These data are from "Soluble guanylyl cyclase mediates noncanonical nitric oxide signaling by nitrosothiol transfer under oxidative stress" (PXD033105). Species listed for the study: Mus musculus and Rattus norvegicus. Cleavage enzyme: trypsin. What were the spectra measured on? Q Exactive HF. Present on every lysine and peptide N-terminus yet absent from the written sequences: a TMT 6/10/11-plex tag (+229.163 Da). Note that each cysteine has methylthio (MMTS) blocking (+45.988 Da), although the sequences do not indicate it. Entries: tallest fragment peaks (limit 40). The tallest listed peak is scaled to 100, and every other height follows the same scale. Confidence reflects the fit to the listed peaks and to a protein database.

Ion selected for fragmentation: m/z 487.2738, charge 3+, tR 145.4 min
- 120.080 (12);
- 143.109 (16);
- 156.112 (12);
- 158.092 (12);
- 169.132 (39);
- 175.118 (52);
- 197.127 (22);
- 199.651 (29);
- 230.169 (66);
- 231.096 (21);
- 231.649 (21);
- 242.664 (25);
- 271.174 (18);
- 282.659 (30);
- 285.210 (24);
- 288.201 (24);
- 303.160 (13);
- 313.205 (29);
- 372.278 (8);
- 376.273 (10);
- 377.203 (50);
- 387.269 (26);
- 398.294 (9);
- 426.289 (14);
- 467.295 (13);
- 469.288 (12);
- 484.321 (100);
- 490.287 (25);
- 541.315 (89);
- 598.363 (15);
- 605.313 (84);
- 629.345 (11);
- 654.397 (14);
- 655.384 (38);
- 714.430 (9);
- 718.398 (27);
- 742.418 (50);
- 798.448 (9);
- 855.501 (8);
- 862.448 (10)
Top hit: M[Oxidation]IDLSGNPVLR
Probability correct: 0.99
Precursor mass error: -4.9 ppm; Backbone bonds with an ion: 10 of 10; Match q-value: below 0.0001; Precursor neutral mass: 1458.800 Da
Peak identities: y4 484.32 | b3-CH4SO 541.32 | b3 605.31 | whole tag 230.17 | y1 175.12 | b1 377.20 | y7 742.42 | internal PV-CO 169.13 | y6 655.38 | b4 718.40 | y3 387.27 | y4²⁺ 242.66 | b2 490.29 | y2 288.20 | internal PV 197.13 | y2-NH3 271.17 | y5 598.36 | b4-CH4SO 654.40 | b2-CH4SO 426.29 | y4-NH3 467.30 | y1-NH3 158.09 | b6 862.45 | b6-CH4SO 798.45 | y8 855.50